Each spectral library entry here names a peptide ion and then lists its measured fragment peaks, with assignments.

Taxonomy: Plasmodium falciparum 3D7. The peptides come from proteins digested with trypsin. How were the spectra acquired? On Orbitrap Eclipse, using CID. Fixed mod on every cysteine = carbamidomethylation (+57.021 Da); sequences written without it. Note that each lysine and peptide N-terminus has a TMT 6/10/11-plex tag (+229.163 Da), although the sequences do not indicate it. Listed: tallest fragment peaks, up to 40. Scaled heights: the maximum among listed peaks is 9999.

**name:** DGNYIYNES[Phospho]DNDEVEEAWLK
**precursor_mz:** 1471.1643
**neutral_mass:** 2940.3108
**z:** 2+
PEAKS
* 1383.609(9999) <b10-H3PO4 M+1>
* 1382.608(9575) <b10-H3PO4>
* 1232.673(9286) <y8>
* 792.409(8140) <b5>
* 1405.159(7843)
* 1612.680(7296) <b12-H3PO4 M+1>
* 955.472(5717) <b6>
* 1431.682(5305)
* 679.325(5203) <b4>
* 1611.678(5131) <b12-H3PO4>
* 746.477(5016) <y4>
* 1889.880(4983) <y14-H3PO4 M+1>
* 1198.558(4647) <b8>
* 1069.515(4567) <b7>
* 1462.746(4541) <y10 M+1>
* 675.439(4461) <y3>
* 1444.723(4002) <y10-NH3>
* 1646.795(3858) <y12-H3PO4 M+1>
* 1461.744(3790) <y10>
* 875.519(3786) <y5>
* 1004.562(3601) <y6>
* 1214.663(3412) <y8-H2O>
* 1577.774(3351) <y11 M+1>
* 1710.658(3147) <b12 M+1>
* 1969.832(3020) <y14-NH3>
* 1775.838(2964)
* 1267.580(2952) <b9-H3PO4>
* 651.330(2947) <a4>
* 1103.630(2939) <y7>
* 489.360(2928) <y2>
* 1645.792(2875) <y12-H3PO4>
* 1576.770(2718) <y11>
* 1404.666(2604)
* 1840.789(2534)
* 1888.875(2453) <y14-H3PO4>
* 1709.654(2381) <b12>
* 1365.587(2326)
* 1741.724(2300)
* 516.262(2194) <b3>
* 1757.824(1935)
Estimated confidence: firm, 99%

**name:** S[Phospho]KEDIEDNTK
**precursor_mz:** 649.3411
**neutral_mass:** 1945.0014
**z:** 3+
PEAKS
* 450.763(9999) <b4-H3PO4++>
* 948.519(5927) <y6>
* 610.681(5815)
* 591.366(4858) <y3>
* 499.752(4658) <b4++>
* 629.340(4558) <b7-H3PO4++>
* 602.012(3925)
* 622.687(3452)
* 837.445(3452)
* 845.957(2651)
* 836.944(2495)
* 678.328(2312) <b7++>
* 571.827(2208) <b6-H3PO4++>
* 601.679(1919)
* 706.393(1825) <y4>
* 610.349(1568)
* 835.436(1371) <y5>
* 459.768(1367)
* 775.428(1149) <y9++>
* 809.938(1134)
* 845.457(1128)
* 620.815(1096) <b6++>
* 556.294(1067) <b5++>
* 507.305(955) <b5-H3PO4++>
* 376.275(898) <y1>
* 686.361(767) <b8-H3PO4++>
* 477.323(755) <y2>
* 604.676(677)
* 736.889(609) <b9-H3PO4++>
* 230.170(564) <cleaved tag>
* 450.262(537)
* 393.249(509) <b3-H3PO4++>
* 1063.545(479) <y7>
* 596.338(472)
* 629.532(463)
* 930.508(427) <y6-H2O>
* 459.240(423)
* 442.237(421) <b3++>
* 735.350(420) <b8++>
* 829.441(409)
Estimated confidence: firm, 99%

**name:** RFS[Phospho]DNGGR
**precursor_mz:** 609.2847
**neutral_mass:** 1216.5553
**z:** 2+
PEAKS
* 551.783(9999)
* 539.285(9916)
* 551.291(5668)
* 403.204(4724) <y4>
* 717.387(3503) <b4-H3PO4>
* 546.299(2253)
* 530.280(2114)
* 735.398(1994)
* 815.363(1708) <b4>
* 385.194(1493) <y4-H2O>
* 600.278(1484) <parent-H2O++>
* 482.245(1438)
* 584.551(929)
* 528.303(922)
* 600.771(765) <parent-NH3++>
* 600.336(764)
* 734.321(721) <y7-H3PO4>
* 542.778(696)
* 963.481(685)
* 577.292(639)
* 181.579(630)
* 376.276(514)
* 386.271(485) <b1>
* 386.178(478) <y4-NH3>
* 569.303(442)
* 964.509(431)
* 584.802(412)
* 518.231(382) <y5>
* 600.830(367)
* 533.340(347) <b2>
* 947.487(344)
* 543.270(339)
* 1062.560(333)
* 587.254(324) <y6-H3PO4>
* 980.508(322)
* 550.366(318)
* 344.250(317)
* 945.470(307) <b7-H3PO4>
* 602.361(305) <b3-H3PO4>
* 1060.547(273)
Estimated confidence: firm, 99%